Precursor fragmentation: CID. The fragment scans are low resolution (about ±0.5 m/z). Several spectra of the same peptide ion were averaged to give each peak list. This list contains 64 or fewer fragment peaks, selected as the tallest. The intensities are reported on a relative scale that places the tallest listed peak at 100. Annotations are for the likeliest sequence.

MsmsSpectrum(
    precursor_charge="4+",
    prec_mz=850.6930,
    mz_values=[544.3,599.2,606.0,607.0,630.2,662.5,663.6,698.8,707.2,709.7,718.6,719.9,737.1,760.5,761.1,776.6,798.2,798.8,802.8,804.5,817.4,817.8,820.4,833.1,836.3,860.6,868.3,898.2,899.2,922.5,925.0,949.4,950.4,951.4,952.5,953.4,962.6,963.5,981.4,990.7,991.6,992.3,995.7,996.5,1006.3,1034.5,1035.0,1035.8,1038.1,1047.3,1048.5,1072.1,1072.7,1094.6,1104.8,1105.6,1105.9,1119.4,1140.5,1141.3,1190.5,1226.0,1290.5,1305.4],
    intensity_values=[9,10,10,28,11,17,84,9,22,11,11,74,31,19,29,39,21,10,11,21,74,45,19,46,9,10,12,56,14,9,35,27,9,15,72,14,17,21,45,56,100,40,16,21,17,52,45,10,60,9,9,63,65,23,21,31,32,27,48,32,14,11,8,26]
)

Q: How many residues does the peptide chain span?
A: 31 residues long.

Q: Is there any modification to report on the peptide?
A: No, there is none to report.

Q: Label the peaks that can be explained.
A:
607.0 y11++
663.6 y12++
719.9 y13++
776.6 y14++
833.1 y15++
963.5 y17++
991.6 y18++
1048.5 y19++
1105.9 y20++
1226.0 y23++
817.8 y23+++
1035.0 y28+++
1072.7 y29+++
544.3 b5
707.2 b6
820.4 b7
949.4 b8
1006.3 b9
1119.4 b10
1190.5 b11
802.8 b15++
868.3 b16++
925.0 b17++
981.4 b18++
1038.1 b19++
1094.6 b20++
950.4 b8 M+1

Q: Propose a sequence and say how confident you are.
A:
* ALIDMYIEGIADLGEMILLLPVCPPEEKDAK	confident, 99%

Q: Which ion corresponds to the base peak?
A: What appears at m/z 991.6 is y18++, namely the last 18 residues (GEMILLLPVCPPEEKDAK), charge 2+.

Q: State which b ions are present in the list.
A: b5, b6, b7, b8, b9, b10, b11, b15, b16, b17, b18, b19 and b20.